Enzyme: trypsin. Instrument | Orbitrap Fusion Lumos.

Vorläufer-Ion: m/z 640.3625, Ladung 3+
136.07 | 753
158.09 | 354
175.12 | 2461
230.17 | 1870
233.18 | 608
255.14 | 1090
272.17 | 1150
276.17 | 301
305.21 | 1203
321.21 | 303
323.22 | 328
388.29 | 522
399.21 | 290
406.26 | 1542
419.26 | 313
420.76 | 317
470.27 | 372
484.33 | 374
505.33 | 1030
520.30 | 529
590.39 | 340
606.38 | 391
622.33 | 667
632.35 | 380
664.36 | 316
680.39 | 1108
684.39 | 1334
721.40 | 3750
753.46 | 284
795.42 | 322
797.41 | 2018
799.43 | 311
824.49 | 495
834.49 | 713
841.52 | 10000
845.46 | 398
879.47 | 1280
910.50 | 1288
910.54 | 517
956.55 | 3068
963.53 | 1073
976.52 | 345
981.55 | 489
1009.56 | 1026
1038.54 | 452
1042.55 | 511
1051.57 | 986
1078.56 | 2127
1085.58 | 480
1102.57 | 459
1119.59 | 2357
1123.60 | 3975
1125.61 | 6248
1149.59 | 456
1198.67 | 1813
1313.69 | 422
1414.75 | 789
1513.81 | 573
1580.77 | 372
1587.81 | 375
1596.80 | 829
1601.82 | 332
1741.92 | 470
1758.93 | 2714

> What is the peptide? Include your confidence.
[TMTpro]-TVTDLEN[Deamidated]AYK[TMTpro]R
Match probability: 99%

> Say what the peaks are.
mz,ion
175.12,y1 +R
841.52,y4 +AYK[TMTpro]
956.55,y5 +N[Deamidated]
1085.58,y6 +E
1198.67,y7 +L
1313.69,y8 +D
1414.75,y9 +T
1513.81,y10 +V
406.26,b1 +[TMTpro]-T
505.33,b2 +V
606.38,b3 +T
721.40,b4 +D
834.49,b5 +L
963.53,b6 +E
1078.56,b7 +N[Deamidated]
1149.59,b8 +A
158.09,y1-NH3
590.39,y2-NH3
753.46,y3-NH3
824.49,y4-NH3
470.27,y5-NH3^2
136.07,imm(Y)
305.21,whole tag

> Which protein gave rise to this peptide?
Beta-hexosaminidase subunit beta (Hexb, P20060), residues 497 to 507.